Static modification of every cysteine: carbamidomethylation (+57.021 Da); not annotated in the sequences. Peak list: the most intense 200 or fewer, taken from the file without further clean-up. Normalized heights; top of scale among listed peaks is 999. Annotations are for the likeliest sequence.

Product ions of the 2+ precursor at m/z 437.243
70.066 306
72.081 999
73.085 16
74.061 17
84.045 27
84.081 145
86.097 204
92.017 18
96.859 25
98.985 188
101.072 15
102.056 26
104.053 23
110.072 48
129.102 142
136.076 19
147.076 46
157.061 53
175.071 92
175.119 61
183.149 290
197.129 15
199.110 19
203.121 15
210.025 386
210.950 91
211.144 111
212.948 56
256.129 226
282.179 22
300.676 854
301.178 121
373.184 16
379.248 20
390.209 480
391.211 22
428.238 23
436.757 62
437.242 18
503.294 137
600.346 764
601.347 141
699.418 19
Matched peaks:
- 175.119: y1
- 390.209: y4
- 503.294: y5
- 600.346: y6
- 300.676: y6^2+
- 699.418: y7
- 175.071: b2
- 373.184: y4-17
- 157.061: b2-18
- 256.129: b3-18
- 147.076: a2
- 428.238: prec-18^2+
- 437.242: prec^2+
- 183.149: int. PI-28
- 197.129: int. VP
- 211.144: int. PI
- 282.179: int. PIA
- 70.066: imm P
- 72.081: imm V
- 86.097: imm L/I
- 73.085: imm V 13C
- 301.178: y6^2+ 13C
- 391.211: y4 13C
- 601.347: y6 13C
Best match: SSVPIASGR
Confidence: near certain
Other candidates: none in contention
Mods: none
Elemental formula: C36H64N12O13
Monoisotopic mass: 872.4716 Da
Intensity explained: 79%
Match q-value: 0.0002
Measured neutral mass: 872.471 Da
Order not fixed by the main ion series: A6-G8

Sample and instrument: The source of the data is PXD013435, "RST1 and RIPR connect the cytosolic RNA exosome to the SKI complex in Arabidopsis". The sample is from Arabidopsis thaliana. Flower buds lysed in Tris/NaCl/Triton buffer; anti-GFP (or anti-HA control) magnetic microbead IP on MACS columns; on-bead elution, trypsin digestion; nanoLC-MS/MS on EASY-nLC 1000 with Q Exactive Plus. Conditions of this sample: strain: Col-0; material: flower buds. The digest was prepared with trypsin.